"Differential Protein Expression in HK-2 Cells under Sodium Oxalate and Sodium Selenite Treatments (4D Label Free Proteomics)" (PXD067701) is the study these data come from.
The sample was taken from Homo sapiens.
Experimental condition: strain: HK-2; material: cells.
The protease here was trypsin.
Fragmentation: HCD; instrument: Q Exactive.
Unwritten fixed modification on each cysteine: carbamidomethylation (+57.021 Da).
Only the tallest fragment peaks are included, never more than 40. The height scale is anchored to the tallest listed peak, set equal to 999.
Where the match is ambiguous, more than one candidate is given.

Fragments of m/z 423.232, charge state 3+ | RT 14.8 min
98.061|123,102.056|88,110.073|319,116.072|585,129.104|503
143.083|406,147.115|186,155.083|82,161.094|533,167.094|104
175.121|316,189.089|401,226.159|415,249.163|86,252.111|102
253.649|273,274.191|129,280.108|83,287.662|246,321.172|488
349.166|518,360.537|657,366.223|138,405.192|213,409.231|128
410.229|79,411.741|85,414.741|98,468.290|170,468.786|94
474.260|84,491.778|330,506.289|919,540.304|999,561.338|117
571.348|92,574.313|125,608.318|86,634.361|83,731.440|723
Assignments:
ion	m/z
imm H	110.073
int. PG	155.083
a(2)+	161.094
y(1)+	175.121
b(2)+	189.089
int. PK	226.159
int. GGH	252.111
y(4)++	253.649
int. PGGH	349.166
y(10)+++	360.537
y(6)++	366.223
y(3)+	409.231
y(9)++	491.778
y(4)+	506.289
y(10)++	540.304
int. PGGHPK	574.313
y(6)+	731.440
Likeliest peptide: STPGGHPKPPHR, 99%
PTMs: none; Molecular formula: C55H86N20O15; Monoisotopic mass: 1266.6582 Da; Bond coverage: 6 of 11; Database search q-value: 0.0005; From protein: Splicing factor, proline- and glutamine-rich (SFPQ, P23246); Protein's organism: Homo sapiens; Neutral mass: 1266.674 Da; Peptide ends: one end was not made by the enzyme